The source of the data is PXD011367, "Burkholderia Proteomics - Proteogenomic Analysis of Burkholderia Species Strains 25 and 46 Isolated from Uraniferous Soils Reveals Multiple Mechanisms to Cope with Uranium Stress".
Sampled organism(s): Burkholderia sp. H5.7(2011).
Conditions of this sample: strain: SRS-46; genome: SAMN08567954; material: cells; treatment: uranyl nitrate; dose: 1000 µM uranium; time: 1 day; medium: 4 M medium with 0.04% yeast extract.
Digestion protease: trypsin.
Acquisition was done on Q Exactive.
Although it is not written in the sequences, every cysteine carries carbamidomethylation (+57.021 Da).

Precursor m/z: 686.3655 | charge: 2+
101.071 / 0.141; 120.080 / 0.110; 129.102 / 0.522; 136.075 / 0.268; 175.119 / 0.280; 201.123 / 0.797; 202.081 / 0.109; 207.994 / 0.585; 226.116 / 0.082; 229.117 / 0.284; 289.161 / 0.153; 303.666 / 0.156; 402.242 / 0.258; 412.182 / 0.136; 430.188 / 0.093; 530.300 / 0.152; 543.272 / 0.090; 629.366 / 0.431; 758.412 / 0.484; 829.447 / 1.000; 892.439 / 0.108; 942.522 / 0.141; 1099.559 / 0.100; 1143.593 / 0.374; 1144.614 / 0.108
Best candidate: unidentified